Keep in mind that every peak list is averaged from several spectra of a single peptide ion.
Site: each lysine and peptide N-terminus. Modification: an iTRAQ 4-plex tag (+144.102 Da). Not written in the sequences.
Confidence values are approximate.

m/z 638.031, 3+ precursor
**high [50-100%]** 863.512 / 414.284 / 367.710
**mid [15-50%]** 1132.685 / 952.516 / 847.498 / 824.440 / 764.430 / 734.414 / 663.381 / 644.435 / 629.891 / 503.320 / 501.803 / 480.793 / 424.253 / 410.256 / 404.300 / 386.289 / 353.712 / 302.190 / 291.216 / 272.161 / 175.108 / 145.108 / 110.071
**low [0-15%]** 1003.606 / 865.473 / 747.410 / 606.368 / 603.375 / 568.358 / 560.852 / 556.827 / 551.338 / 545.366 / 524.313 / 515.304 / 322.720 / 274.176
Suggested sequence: KDAMILSTTGSDIK, almost certain, 99%
Mods: only the fixed ones
Molecular formula: C74[13C]9H146N19[15N]3O26S
Bonds covered: 9 of 13
Protein match: Proliferating cell nuclear antigen 2 (PCNA2, Q7KQJ9)
Position in protein: 169-182
Protein's organism: Plasmodium falciparum
Residues whose order the peaks leave open: K1-A3, G10-D12
Peak identities: 145.108 cleaved tag, 291.216 y1, 302.190 b3^2, 367.710 b4^2, 386.289 y2-H2O, 404.300 y2, 424.253 b5^2, 480.793 b6^2, 515.304 b2-NH3, 524.313 b7^2, 603.375 b3, 663.381 y5, 734.414 b4, 747.410 y6-NH3, 764.430 y6, 847.498 b5, 865.473 y7, 952.516 y8

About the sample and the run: The biological material was derived from Plasmodium falciparum. Which fragmentation method? HCD.